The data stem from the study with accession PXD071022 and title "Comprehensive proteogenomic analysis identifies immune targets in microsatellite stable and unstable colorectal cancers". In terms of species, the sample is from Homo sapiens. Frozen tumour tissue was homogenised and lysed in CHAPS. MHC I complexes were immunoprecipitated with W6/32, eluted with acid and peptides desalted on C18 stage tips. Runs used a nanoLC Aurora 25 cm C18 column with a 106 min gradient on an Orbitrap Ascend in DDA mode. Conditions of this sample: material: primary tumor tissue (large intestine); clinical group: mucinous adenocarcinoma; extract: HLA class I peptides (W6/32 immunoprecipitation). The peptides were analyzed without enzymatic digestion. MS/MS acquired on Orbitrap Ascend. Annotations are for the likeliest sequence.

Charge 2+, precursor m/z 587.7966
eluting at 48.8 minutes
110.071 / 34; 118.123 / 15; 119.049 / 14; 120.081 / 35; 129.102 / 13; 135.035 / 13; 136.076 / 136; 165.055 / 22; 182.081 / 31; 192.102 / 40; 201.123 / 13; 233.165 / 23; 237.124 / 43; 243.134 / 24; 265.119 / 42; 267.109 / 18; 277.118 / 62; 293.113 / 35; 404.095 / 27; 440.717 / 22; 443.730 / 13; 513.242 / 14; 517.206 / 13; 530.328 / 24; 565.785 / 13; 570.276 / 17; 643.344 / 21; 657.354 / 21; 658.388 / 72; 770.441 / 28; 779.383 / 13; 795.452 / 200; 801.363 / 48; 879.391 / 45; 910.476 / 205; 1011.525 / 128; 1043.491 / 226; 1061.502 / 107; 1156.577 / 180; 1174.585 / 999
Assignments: 110.07 immonium H, 136.08 immonium Y, 237.12 a2, 243.13 y2-H2O, 265.12 b2, 513.24 b8-H2O++, 517.21 b4, 530.33 y4, 658.39 y5, 795.45 y6, 801.36 b6, 910.48 y7, 1011.53 y8, 1043.49 b8, 1174.59 precursor
First choice: YTDHQRLEL 99%
Chemical formula: C51H79N15O17 | Monoisotopic mass: 1173.5778 Da | Share of listed intensity explained: 72% | Bonds covered: 7 of 8 | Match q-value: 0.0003 | Order not fixed by the main ion series: L7-E8